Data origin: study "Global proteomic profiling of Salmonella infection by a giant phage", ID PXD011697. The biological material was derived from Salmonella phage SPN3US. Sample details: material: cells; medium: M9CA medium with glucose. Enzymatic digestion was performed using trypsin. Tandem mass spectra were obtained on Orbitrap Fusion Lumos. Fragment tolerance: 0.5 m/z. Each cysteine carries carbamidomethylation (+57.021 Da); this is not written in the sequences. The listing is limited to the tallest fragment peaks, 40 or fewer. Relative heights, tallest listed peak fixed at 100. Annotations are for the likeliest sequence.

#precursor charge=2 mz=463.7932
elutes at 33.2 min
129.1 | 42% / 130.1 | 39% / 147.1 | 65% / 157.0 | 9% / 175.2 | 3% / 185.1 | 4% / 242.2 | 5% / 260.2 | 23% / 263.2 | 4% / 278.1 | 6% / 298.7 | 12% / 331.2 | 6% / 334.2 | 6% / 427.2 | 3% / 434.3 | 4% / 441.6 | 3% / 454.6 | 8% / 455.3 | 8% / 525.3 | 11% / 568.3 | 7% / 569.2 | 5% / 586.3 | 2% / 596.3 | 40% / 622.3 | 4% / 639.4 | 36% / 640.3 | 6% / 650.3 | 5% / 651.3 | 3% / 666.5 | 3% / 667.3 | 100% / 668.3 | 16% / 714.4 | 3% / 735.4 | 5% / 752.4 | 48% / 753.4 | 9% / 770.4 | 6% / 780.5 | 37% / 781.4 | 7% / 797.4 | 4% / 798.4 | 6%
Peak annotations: a1 at 129.1; y1 at 147.1; y2-18 at 242.2; y2 at 260.2; b6^2 at 298.7; y3 at 331.2; b5 at 525.3; a6 at 568.3; b6 at 596.3; b7-17 at 650.3; b7-17 13C at 651.3; b7 at 667.3; b7 13C at 668.3; y8 at 770.4; b8 at 780.5; b8 13C at 781.4
Top candidate: RPTVAAALK (0.99)
Modified residues: none
Chemical formula: C41H75N13O11
Share of listed intensity explained: 63%
Bonds covered: 5 of 8
Precursor neutral mass: 925.572 Da
Order not fixed by the main ion series: P2-A5